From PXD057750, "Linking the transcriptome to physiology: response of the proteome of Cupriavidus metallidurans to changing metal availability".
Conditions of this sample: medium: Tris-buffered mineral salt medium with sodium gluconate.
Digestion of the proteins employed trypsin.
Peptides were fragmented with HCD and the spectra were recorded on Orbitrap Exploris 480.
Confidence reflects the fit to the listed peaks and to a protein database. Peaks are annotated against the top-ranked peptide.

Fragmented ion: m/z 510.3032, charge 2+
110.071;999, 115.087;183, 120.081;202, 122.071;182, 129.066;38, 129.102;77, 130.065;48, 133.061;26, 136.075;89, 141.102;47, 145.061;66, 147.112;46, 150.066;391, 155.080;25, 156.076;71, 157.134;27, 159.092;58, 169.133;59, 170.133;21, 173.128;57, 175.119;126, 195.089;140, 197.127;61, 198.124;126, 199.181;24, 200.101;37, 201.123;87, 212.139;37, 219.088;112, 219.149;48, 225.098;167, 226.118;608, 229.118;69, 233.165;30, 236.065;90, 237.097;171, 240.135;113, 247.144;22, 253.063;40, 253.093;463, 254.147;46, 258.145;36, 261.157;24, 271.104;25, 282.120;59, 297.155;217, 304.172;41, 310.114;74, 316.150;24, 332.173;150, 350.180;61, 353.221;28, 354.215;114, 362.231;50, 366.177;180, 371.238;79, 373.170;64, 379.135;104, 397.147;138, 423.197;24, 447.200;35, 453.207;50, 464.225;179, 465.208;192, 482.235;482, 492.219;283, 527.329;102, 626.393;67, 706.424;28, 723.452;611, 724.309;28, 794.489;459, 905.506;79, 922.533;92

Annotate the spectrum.
- y7, 723.45
- b2, 226.12
- y8, 794.49
- b3, 297.16
- a2, 198.12
- y1, 175.12
- y3-NH3, 354.22
- y5, 527.33
- y3, 371.24
- y6, 626.39
- y7^2+, 362.23
- internal PVGV, 353.22
- y7-NH3, 706.42

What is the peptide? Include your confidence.
1. PQAPVGVPVR, 0.99